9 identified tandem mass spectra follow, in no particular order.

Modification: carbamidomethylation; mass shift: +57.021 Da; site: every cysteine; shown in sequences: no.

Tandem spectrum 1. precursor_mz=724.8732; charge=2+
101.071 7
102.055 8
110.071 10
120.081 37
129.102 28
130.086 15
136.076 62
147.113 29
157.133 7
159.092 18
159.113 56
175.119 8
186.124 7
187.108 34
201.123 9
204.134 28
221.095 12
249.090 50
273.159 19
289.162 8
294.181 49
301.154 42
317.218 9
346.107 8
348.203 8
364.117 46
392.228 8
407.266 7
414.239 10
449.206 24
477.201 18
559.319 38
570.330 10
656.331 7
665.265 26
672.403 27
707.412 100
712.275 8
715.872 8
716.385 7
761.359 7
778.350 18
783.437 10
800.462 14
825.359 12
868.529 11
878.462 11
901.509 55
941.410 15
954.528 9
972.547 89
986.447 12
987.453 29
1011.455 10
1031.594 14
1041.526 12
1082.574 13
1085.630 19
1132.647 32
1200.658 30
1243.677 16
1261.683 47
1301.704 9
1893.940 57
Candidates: {"M(+15.99)TDIATQIGNAIGK": 0.99}
Peaks accounted for:
101.071 7 immonium Q
102.055 8 unknown
110.071 10 unknown
120.081 37 unknown
129.102 28 y(1)-H2O
130.086 15 y(1)-NH3
136.076 62 unknown
147.113 29 y(1)
157.133 7 unknown
159.092 18 unknown
159.113 56 unknown
175.119 8 unknown
186.124 7 y(2)-H2O
187.108 34 y(2)-NH3
201.123 9 unknown
204.134 28 y(2)
221.095 12 a(2)
249.090 50 b(2)
273.159 19 unknown
289.162 8 unknown
294.181 49 unknown
301.154 42 unknown
317.218 9 y(3)
346.107 8 b(3)-H2O
348.203 8 unknown
364.117 46 b(3)
392.228 8 unknown
407.266 7 unknown
414.239 10 unknown
449.206 24 a(4)
477.201 18 b(4)
559.319 38 y(6)
570.330 10 unknown
656.331 7 unknown
665.265 26 unknown
672.403 27 y(7)
707.412 100 unknown
712.275 8 unknown
715.872 8 precursor-H2O^2
716.385 7 unknown
761.359 7 unknown
778.350 18 unknown
783.437 10 y(8)-NH3
800.462 14 y(8)
825.359 12 unknown
868.529 11 unknown
878.462 11 unknown
901.509 55 y(9)
941.410 15 unknown
954.528 9 y(10)-H2O
972.547 89 y(10)
986.447 12 unknown
987.453 29 unknown
1011.455 10 unknown
1031.594 14 unknown
1041.526 12 unknown
1082.574 13 unknown
1085.630 19 y(11)
1132.647 32 unknown
1200.658 30 y(12)
1243.677 16 unknown
1261.683 47 unknown
1301.704 9 y(13)
1893.940 57 unknown

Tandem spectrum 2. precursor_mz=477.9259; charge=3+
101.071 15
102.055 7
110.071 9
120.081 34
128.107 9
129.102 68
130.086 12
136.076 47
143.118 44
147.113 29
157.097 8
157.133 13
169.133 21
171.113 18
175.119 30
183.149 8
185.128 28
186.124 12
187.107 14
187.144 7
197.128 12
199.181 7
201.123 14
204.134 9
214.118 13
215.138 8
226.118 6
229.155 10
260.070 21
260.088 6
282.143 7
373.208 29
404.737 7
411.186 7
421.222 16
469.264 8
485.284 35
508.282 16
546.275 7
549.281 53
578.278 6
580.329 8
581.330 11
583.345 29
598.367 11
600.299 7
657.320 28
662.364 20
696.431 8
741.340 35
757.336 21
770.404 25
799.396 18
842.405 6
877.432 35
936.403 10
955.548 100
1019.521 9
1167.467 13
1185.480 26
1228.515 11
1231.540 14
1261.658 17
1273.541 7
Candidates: {"AVNKDELLQM(+15.99)VR": 0.99}
Peaks accounted for:
101.071 15 immonium Q
102.055 7 immonium E
110.071 9 unknown
120.081 34 unknown
128.107 9 unknown
129.102 68 unknown
130.086 12 unknown
136.076 47 unknown
143.118 44 a(2)
147.113 29 unknown
157.097 8 unknown
157.133 13 unknown
169.133 21 unknown
171.113 18 b(2)
175.119 30 y(1)
183.149 8 unknown
185.128 28 unknown
186.124 12 unknown
187.107 14 unknown
187.144 7 unknown
197.128 12 unknown
199.181 7 unknown
201.123 14 unknown
204.134 9 unknown
214.118 13 unknown
215.138 8 unknown
226.118 6 unknown
229.155 10 unknown
260.070 21 unknown
260.088 6 unknown
282.143 7 unknown
373.208 29 unknown
404.737 7 unknown
411.186 7 unknown
421.222 16 y(3)
469.264 8 unknown
485.284 35 y(4)-CH4SO
508.282 16 unknown
546.275 7 unknown
549.281 53 y(4)
578.278 6 unknown
580.329 8 unknown
581.330 11 unknown
583.345 29 unknown
598.367 11 y(5)-CH4SO
600.299 7 unknown
657.320 28 b(6)
662.364 20 y(5)
696.431 8 unknown
741.340 35 unknown
757.336 21 unknown
770.404 25 b(7)
799.396 18 unknown
842.405 6 unknown
877.432 35 unknown
936.403 10 unknown
955.548 100 unknown
1019.521 9 y(8)
1167.467 13 unknown
1185.480 26 unknown
1228.515 11 unknown
1231.540 14 unknown
1261.658 17 y(10)
1273.541 7 unknown

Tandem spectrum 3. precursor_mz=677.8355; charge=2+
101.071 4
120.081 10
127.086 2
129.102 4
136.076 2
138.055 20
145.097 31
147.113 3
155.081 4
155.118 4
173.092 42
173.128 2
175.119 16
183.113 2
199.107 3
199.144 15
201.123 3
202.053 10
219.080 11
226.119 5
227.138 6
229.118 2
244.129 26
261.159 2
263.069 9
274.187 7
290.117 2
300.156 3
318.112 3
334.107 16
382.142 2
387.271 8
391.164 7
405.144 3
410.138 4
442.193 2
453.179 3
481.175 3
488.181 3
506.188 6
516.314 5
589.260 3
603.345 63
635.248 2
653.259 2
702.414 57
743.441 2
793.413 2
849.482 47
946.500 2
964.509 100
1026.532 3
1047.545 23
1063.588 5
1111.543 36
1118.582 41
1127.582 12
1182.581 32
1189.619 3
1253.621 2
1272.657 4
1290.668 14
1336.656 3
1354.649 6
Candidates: {"TAAM(+15.99)DFVSELVR": 0.99}
Peaks accounted for:
101.071 4 unknown
120.081 10 immonium F
127.086 2 unknown
129.102 4 unknown
136.076 2 unknown
138.055 20 unknown
145.097 31 a(2)
147.113 3 unknown
155.081 4 b(2)-H2O
155.118 4 unknown
173.092 42 b(2)
173.128 2 unknown
175.119 16 y(1)
183.113 2 unknown
199.107 3 unknown
199.144 15 unknown
201.123 3 unknown
202.053 10 unknown
219.080 11 AM(+15.99) internal
226.119 5 b(3)-H2O
227.138 6 unknown
229.118 2 unknown
244.129 26 b(3)
261.159 2 unknown
263.069 9 M(+15.99)D internal
274.187 7 y(2)
290.117 2 AAM(+15.99) internal
300.156 3 unknown
318.112 3 unknown
334.107 16 AM(+15.99)D internal
382.142 2 unknown
387.271 8 y(3)
391.164 7 b(4)
405.144 3 AAM(+15.99)D internal
410.138 4 M(+15.99)DF internal
442.193 2 b(5)-CH4SO
453.179 3 unknown
481.175 3 AM(+15.99)DF internal
488.181 3 b(5)-H2O
506.188 6 b(5)
516.314 5 y(4)
589.260 3 b(6)-CH4SO
603.345 63 y(5)
635.248 2 b(6)-H2O
653.259 2 b(6)
702.414 57 y(6)
743.441 2 unknown
793.413 2 unknown
849.482 47 y(7)
946.500 2 y(8)-H2O
964.509 100 y(8)
1026.532 3 unknown
1047.545 23 y(9)-CH4SO
1063.588 5 unknown
1111.543 36 y(9)
1118.582 41 y(10)-CH4SO
1127.582 12 unknown
1182.581 32 y(10)
1189.619 3 y(11)-CH4SO
1253.621 2 y(11)
1272.657 4 unknown
1290.668 14 unknown
1336.656 3 unknown
1354.649 6 unknown

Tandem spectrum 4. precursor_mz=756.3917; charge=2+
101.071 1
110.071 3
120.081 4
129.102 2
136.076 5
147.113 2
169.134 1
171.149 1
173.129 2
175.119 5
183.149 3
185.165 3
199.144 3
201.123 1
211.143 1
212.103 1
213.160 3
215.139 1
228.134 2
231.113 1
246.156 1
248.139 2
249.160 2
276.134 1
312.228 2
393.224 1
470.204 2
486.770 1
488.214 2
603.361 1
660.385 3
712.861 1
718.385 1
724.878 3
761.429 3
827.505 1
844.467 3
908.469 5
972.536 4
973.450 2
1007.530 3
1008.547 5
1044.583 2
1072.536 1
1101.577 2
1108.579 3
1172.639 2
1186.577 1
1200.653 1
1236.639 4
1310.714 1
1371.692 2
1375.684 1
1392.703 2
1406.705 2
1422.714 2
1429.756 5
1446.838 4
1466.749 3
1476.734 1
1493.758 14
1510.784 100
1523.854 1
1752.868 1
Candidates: {"QFGATVM(+15.99)TGPIFAR": 0.90}
Peaks accounted for:
101.071 1 a(1)
110.071 3 unknown
120.081 4 immonium F
129.102 2 unknown
136.076 5 unknown
147.113 2 unknown
169.134 1 unknown
171.149 1 unknown
173.129 2 unknown
175.119 5 y(1)
183.149 3 unknown
185.165 3 unknown
199.144 3 unknown
201.123 1 unknown
211.143 1 unknown
212.103 1 unknown
213.160 3 unknown
215.139 1 unknown
228.134 2 unknown
231.113 1 unknown
246.156 1 y(2)
248.139 2 a(2)
249.160 2 unknown
276.134 1 b(2)
312.228 2 unknown
393.224 1 y(3)
470.204 2 unknown
486.770 1 unknown
488.214 2 b(5)-NH3
603.361 1 y(5)
660.385 3 y(6)
712.861 1 unknown
718.385 1 unknown
724.878 3 unknown
761.429 3 y(7)
827.505 1 unknown
844.467 3 y(8)-CH4SO
908.469 5 y(8)
972.536 4 unknown
973.450 2 unknown
1007.530 3 y(9)
1008.547 5 unknown
1044.583 2 y(10)-CH4SO
1072.536 1 unknown
1101.577 2 unknown
1108.579 3 y(10)
1172.639 2 y(12)-CH4SO
1186.577 1 unknown
1200.653 1 unknown
1236.639 4 y(12)
1310.714 1 unknown
1371.692 2 unknown
1375.684 1 unknown
1392.703 2 unknown
1406.705 2 unknown
1422.714 2 unknown
1429.756 5 unknown
1446.838 4 unknown
1466.749 3 unknown
1476.734 1 unknown
1493.758 14 unknown
1510.784 100 unknown
1523.854 1 unknown
1752.868 1 unknown

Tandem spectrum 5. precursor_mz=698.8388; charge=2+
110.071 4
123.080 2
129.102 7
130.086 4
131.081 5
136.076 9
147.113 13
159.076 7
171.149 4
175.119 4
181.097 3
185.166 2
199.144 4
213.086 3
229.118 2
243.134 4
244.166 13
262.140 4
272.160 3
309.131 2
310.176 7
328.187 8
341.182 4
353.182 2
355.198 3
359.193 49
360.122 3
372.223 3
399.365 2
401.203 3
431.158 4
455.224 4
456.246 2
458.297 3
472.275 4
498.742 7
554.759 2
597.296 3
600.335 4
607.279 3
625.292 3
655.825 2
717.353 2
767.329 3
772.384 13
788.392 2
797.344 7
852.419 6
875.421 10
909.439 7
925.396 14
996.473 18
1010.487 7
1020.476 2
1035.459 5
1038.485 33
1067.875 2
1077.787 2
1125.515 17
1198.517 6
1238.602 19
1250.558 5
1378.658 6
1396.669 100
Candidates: {"SALESHGDQLPDK": 0.99}
Peaks accounted for:
110.071 4 immonium H
123.080 2 unknown
129.102 7 y(1)-H2O
130.086 4 y(1)-NH3
131.081 5 a(2)
136.076 9 unknown
147.113 13 y(1)
159.076 7 b(2)
171.149 4 unknown
175.119 4 unknown
181.097 3 unknown
185.166 2 unknown
199.144 4 unknown
213.086 3 PD internal
229.118 2 unknown
243.134 4 LE internal
244.166 13 a(3)
262.140 4 y(2)
272.160 3 b(3)
309.131 2 unknown
310.176 7 unknown
328.187 8 unknown
341.182 4 y(3)-H2O
353.182 2 unknown
355.198 3 unknown
359.193 49 y(3)
360.122 3 unknown
372.223 3 unknown
399.365 2 unknown
401.203 3 b(4)
431.158 4 unknown
455.224 4 y(8)^2
456.246 2 unknown
458.297 3 unknown
472.275 4 y(4)
498.742 7 y(9)^2
554.759 2 unknown
597.296 3 a(6)
600.335 4 y(5)
607.279 3 b(6)-H2O
625.292 3 b(6)
655.825 2 unknown
717.353 2 unknown
767.329 3 unknown
772.384 13 y(7)
788.392 2 unknown
797.344 7 b(8)
852.419 6 unknown
875.421 10 unknown
909.439 7 y(8)
925.396 14 b(9)
996.473 18 y(9)
1010.487 7 a(10)
1020.476 2 b(10)-H2O
1035.459 5 unknown
1038.485 33 b(10)
1067.875 2 unknown
1077.787 2 unknown
1125.515 17 y(10)
1198.517 6 unknown
1238.602 19 y(11)
1250.558 5 b(12)
1378.658 6 unknown
1396.669 100 precursor

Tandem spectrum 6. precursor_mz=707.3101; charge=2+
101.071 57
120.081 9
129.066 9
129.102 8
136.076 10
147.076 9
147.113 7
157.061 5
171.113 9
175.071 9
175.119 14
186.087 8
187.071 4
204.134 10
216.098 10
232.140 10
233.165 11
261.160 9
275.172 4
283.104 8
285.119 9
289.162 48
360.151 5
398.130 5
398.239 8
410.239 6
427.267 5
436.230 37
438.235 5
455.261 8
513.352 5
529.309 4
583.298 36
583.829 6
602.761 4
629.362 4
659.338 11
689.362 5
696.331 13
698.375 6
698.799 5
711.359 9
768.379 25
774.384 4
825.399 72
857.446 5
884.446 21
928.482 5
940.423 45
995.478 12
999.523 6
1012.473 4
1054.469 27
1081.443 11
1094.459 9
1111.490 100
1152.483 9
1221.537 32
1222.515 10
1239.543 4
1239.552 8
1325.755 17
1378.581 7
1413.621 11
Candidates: {"SSQGNDGGQFFGGR": 0.99}
Peaks accounted for:
101.071 57 immonium Q
120.081 9 immonium F
129.066 9 unknown
129.102 8 unknown
136.076 10 unknown
147.076 9 a(2)
147.113 7 unknown
157.061 5 b(2)-H2O
171.113 9 unknown
175.071 9 b(2)
175.119 14 y(1)
186.087 8 QG internal
187.071 4 unknown
204.134 10 unknown
216.098 10 SQ internal
232.140 10 y(2)
233.165 11 unknown
261.160 9 unknown
275.172 4 unknown
283.104 8 unknown
285.119 9 b(3)-H2O
289.162 48 y(3)
360.151 5 b(4)
398.130 5 unknown
398.239 8 unknown
410.239 6 unknown
427.267 5 unknown
436.230 37 y(4)
438.235 5 unknown
455.261 8 unknown
513.352 5 unknown
529.309 4 unknown
583.298 36 y(5)
583.829 6 unknown
602.761 4 unknown
629.362 4 unknown
659.338 11 unknown
689.362 5 unknown
696.331 13 unknown
698.375 6 unknown
698.799 5 precursor-NH3^2
711.359 9 y(6)
768.379 25 y(7)
774.384 4 unknown
825.399 72 y(8)
857.446 5 unknown
884.446 21 unknown
928.482 5 unknown
940.423 45 y(9)
995.478 12 unknown
999.523 6 unknown
1012.473 4 unknown
1054.469 27 y(10)
1081.443 11 unknown
1094.459 9 y(11)-NH3
1111.490 100 y(11)
1152.483 9 unknown
1221.537 32 y(12)-H2O
1222.515 10 y(12)-NH3
1239.543 4 unknown
1239.552 8 y(12)
1325.755 17 unknown
1378.581 7 unknown
1413.621 11 precursor

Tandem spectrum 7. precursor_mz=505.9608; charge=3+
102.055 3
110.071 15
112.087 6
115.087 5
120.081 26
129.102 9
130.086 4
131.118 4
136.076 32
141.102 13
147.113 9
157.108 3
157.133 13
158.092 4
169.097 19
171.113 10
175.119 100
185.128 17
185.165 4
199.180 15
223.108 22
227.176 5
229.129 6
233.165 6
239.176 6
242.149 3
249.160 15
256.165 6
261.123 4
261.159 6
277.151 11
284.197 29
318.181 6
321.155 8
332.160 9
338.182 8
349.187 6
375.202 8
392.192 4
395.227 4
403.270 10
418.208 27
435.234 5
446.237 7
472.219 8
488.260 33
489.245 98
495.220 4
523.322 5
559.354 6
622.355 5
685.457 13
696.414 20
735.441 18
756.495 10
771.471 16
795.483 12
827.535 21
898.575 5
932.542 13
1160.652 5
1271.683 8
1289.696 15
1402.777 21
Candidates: {"ILEDLHVHLLASR": 0.99}
Peaks accounted for:
102.055 3 immonium E
110.071 15 immonium H
112.087 6 immonium R-NH3
115.087 5 unknown
120.081 26 unknown
129.102 9 unknown
130.086 4 unknown
131.118 4 unknown
136.076 32 unknown
141.102 13 unknown
147.113 9 unknown
157.108 3 y(1)-H2O
157.133 13 unknown
158.092 4 y(1)-NH3
169.097 19 unknown
171.113 10 unknown
175.119 100 y(1)
185.128 17 unknown
185.165 4 unknown
199.180 15 a(2)
223.108 22 unknown
227.176 5 b(2)
229.129 6 unknown
233.165 6 unknown
239.176 6 unknown
242.149 3 unknown
249.160 15 unknown
256.165 6 unknown
261.123 4 unknown
261.159 6 unknown
277.151 11 unknown
284.197 29 unknown
318.181 6 unknown
321.155 8 unknown
332.160 9 unknown
338.182 8 unknown
349.187 6 unknown
375.202 8 unknown
392.192 4 unknown
395.227 4 unknown
403.270 10 unknown
418.208 27 unknown
435.234 5 unknown
446.237 7 unknown
472.219 8 unknown
488.260 33 unknown
489.245 98 unknown
495.220 4 EDLH internal
523.322 5 y(9)^2
559.354 6 y(5)
622.355 5 unknown
685.457 13 unknown
696.414 20 y(6)
735.441 18 unknown
756.495 10 unknown
771.471 16 unknown
795.483 12 y(7)
827.535 21 unknown
898.575 5 unknown
932.542 13 y(8)
1160.652 5 y(10)
1271.683 8 y(11)-H2O
1289.696 15 y(11)
1402.777 21 y(12)

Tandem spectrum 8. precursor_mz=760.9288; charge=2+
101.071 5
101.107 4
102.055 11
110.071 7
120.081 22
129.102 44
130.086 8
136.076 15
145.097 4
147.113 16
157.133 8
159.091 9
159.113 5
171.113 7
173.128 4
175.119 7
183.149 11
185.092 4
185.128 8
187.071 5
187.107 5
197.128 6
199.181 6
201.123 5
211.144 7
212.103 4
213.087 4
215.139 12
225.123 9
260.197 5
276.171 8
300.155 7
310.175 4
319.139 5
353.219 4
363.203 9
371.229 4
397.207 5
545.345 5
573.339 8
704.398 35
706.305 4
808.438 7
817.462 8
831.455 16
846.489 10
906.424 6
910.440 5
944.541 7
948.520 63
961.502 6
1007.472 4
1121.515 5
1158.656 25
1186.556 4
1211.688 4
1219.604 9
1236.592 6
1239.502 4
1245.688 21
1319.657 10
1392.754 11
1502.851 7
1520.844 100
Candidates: {"KFSPIPFPPLSYK": 0.99}
Peaks accounted for:
101.071 5 unknown
101.107 4 a(1)
102.055 11 unknown
110.071 7 unknown
120.081 22 immonium F
129.102 44 y(1)-H2O
130.086 8 y(1)-NH3
136.076 15 immonium Y
145.097 4 unknown
147.113 16 y(1)
157.133 8 unknown
159.091 9 unknown
159.113 5 unknown
171.113 7 unknown
173.128 4 unknown
175.119 7 unknown
183.149 11 unknown
185.092 4 unknown
185.128 8 unknown
187.071 5 unknown
187.107 5 unknown
197.128 6 unknown
199.181 6 unknown
201.123 5 unknown
211.144 7 unknown
212.103 4 unknown
213.087 4 unknown
215.139 12 unknown
225.123 9 unknown
260.197 5 unknown
276.171 8 b(2)
300.155 7 unknown
310.175 4 y(2)
319.139 5 unknown
353.219 4 unknown
363.203 9 b(3)
371.229 4 unknown
397.207 5 y(3)
545.345 5 a(5)
573.339 8 b(5)
704.398 35 y(6)
706.305 4 unknown
808.438 7 unknown
817.462 8 b(7)
831.455 16 unknown
846.489 10 unknown
906.424 6 unknown
910.440 5 unknown
944.541 7 unknown
948.520 63 y(8)
961.502 6 unknown
1007.472 4 unknown
1121.515 5 unknown
1158.656 25 y(10)
1186.556 4 unknown
1211.688 4 b(11)
1219.604 9 unknown
1236.592 6 unknown
1239.502 4 unknown
1245.688 21 y(11)
1319.657 10 unknown
1392.754 11 y(12)
1502.851 7 unknown
1520.844 100 precursor

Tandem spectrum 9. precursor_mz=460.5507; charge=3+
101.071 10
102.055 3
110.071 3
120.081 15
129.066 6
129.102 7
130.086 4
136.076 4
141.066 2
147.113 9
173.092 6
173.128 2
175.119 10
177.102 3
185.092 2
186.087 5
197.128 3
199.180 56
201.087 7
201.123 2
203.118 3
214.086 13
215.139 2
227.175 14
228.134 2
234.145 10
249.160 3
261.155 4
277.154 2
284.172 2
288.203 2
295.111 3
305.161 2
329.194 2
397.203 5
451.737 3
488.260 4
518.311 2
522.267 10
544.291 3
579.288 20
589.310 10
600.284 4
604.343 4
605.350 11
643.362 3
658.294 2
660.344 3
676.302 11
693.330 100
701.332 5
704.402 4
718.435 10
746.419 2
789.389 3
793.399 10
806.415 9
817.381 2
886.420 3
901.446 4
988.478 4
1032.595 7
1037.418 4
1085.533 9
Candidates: {"FM(+15.99)PSSLTSNSHR": 0.90}
Peaks accounted for:
101.071 10 unknown
102.055 3 unknown
110.071 3 immonium H
120.081 15 immonium F
129.066 6 unknown
129.102 7 unknown
130.086 4 unknown
136.076 4 unknown
141.066 2 unknown
147.113 9 unknown
173.092 6 unknown
173.128 2 unknown
175.119 10 y(1)
177.102 3 unknown
185.092 2 unknown
186.087 5 unknown
197.128 3 unknown
199.180 56 unknown
201.087 7 unknown
201.123 2 unknown
203.118 3 unknown
214.086 13 unknown
215.139 2 unknown
227.175 14 unknown
228.134 2 unknown
234.145 10 unknown
249.160 3 unknown
261.155 4 unknown
277.154 2 unknown
284.172 2 unknown
288.203 2 unknown
295.111 3 b(2)
305.161 2 unknown
329.194 2 unknown
397.203 5 unknown
451.737 3 unknown
488.260 4 unknown
518.311 2 unknown
522.267 10 unknown
544.291 3 unknown
579.288 20 unknown
589.310 10 unknown
600.284 4 y(5)
604.343 4 unknown
605.350 11 unknown
643.362 3 unknown
658.294 2 unknown
660.344 3 unknown
676.302 11 unknown
693.330 100 unknown
701.332 5 y(6)
704.402 4 unknown
718.435 10 unknown
746.419 2 unknown
789.389 3 unknown
793.399 10 unknown
806.415 9 unknown
817.381 2 unknown
886.420 3 unknown
901.446 4 y(8)
988.478 4 y(9)
1032.595 7 unknown
1037.418 4 unknown
1085.533 9 y(10)

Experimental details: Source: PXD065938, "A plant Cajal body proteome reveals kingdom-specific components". Organism(s): Nicotiana benthamiana. The study isolates plant Cajal bodies from Nicotiana benthamiana leaves by fluorescence-activated nuclei and particle sorting of coilin-GFP-labelled particles and profiles them by label-free proteomics against nuclear input and negative-control samples. TurboID proximity labelling with Cajal body proteins as baits, against free TurboID, complements the isolated proteome. The deposited runs are search-engine peak list partitions, each pooling spectra from all samples of one experiment. Proteins were subjected to digestion with trypsin. Processing: isotope clusters collapsed and converted to charge 1; other peaks left as measured.